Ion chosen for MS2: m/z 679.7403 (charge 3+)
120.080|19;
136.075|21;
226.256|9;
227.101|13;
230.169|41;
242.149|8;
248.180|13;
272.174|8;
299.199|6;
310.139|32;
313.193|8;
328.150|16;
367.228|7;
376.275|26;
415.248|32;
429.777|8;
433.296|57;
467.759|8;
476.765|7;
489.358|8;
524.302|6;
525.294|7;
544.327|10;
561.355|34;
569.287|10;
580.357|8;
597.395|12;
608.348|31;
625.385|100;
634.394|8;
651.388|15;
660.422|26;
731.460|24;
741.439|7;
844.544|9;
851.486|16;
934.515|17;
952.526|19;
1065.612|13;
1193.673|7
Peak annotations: int PE 227.101; whole tag 230.169; int LQ 242.149; int PET-H2O 310.139; int PET 328.150; y1 376.275; b2 415.248; y2 433.296; y3-NH3 544.327; y3 561.355; a4 597.395; b4 625.385; y4 660.422; y5 731.460; y6 844.544; b6 851.486; b7-H2O 934.515; b7 952.526; b8 1065.612; b9 1193.673
First choice: (+229.16)-GQPLPETLQLAVQGK(+229.16) (confidence 0.99)
Formula: C86[13C]8H159N21[15N]2O26
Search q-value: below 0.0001
Source protein: SWI/SNF-related matrix-associated actin-dependent regulator of chromatin subfamily A member 2 (SMARCA2, P51531)
Protein positions: 195-209
Protein's organism: Homo sapiens
Precursor neutral mass: 2036.199 Da

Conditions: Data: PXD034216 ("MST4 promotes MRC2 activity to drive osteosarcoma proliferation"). The sample was taken from Homo sapiens. The sample: strain: SaOS-2; material: osteosarcoma cells; tmt mix: MST4 overexpression and empty vector control, three replicates each. Enzyme used for proteolysis: trypsin. Run on Orbitrap Fusion, fragmented with HCD.